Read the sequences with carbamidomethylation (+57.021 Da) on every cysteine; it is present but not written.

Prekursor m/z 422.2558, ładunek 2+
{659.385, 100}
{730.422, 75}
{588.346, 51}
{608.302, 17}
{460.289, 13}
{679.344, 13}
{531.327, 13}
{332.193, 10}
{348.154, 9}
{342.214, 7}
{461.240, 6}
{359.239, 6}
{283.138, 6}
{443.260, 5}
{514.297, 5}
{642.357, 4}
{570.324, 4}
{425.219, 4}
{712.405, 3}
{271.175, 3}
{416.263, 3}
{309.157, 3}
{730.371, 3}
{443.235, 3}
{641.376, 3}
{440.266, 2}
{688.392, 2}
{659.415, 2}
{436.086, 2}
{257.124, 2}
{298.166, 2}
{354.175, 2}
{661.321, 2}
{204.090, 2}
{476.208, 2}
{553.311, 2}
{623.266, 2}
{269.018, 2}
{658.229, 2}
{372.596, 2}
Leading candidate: IAAGATALR
Posterior probability: 99%
Close rivals: -
Elemental formula: C36H66N12O11 | Theoretical neutral mass: 842.4974 Da | Share of listed intensity explained: 72% | Bond coverage: 6 of 8 | From protein: Zinc dependent phospholipase C/S1-P1 nuclease-family protein (CCNA_01183, A0A0H3C6P5) | Position in protein: 293-301 | Species: Caulobacter vibrioides
Peak annotations:
ion	m/z
y2-NH3	271.175
y3-NH3	342.214
y3	359.239
y4-NH3	443.260
y4	460.289
y5-NH3	514.297
y5	531.327
y6	588.346
y7-H2O	641.376
y7-NH3	642.357
y7	659.385
y8-H2O	712.405
y8	730.422
Probably mixed in: YAFEAGGK, 2+, precursor 421.70. Ions: y4 332.193, y5 461.240, y6 608.302, y7 679.344

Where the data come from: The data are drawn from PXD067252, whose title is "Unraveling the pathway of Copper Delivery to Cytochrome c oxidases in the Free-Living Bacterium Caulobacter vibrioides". In terms of species, the sample is from Caulobacter vibrioides NA1000. Experimental condition: strain: NA1000; material: whole cells. The proteins underwent trypsin digestion. Mass spectrometer used: timsTOF Pro.